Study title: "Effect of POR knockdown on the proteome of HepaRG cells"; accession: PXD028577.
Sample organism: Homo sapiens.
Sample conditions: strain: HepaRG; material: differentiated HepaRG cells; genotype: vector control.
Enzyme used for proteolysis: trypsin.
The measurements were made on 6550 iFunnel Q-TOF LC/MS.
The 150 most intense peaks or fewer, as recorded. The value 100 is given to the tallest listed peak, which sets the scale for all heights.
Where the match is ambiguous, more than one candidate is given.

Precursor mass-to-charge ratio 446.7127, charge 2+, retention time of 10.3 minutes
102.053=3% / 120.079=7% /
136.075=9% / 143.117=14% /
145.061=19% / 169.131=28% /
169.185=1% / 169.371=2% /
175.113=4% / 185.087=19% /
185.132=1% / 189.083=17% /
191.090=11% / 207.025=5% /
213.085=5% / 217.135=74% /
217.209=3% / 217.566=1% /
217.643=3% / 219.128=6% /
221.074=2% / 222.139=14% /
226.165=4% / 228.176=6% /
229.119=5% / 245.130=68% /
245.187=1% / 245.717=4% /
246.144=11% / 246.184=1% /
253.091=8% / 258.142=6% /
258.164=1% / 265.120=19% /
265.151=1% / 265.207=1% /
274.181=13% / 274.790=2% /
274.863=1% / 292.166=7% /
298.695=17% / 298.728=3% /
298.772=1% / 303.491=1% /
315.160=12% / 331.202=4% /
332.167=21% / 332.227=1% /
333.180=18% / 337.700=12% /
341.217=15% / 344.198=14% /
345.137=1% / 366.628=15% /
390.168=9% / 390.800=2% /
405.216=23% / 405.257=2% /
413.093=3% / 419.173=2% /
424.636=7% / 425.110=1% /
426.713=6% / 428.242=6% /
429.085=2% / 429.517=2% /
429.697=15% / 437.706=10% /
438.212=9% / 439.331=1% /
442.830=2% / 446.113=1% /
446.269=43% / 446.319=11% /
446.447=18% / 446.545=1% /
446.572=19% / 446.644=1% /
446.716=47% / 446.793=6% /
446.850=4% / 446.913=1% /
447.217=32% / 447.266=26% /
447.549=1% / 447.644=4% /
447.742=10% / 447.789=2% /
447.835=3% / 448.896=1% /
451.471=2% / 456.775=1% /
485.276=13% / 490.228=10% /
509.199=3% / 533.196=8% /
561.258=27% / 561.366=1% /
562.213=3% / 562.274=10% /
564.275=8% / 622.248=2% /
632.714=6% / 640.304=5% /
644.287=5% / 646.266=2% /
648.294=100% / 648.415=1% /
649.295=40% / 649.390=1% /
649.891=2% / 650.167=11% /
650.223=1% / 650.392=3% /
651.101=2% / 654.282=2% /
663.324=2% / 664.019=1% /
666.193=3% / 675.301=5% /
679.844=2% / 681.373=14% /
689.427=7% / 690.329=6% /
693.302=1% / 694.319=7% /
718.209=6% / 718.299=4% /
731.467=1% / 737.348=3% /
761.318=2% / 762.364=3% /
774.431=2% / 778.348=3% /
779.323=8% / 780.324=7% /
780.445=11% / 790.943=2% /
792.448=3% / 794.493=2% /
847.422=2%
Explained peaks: 102.053 immonium E, 217.135 a2, 245.130 b2, 332.167 b3, 345.137 internal SEQ, 390.168 y6 2+, 437.706 prec-H2O 2+, 561.258 y4, 648.294 y5, 649.295 y5 isotope, 718.299 b6, 761.318 y6-H2O, 779.323 y6, 780.324 y6 isotope
Best candidate: IMSEQER, favoured
Measured neutral mass: 891.411 Da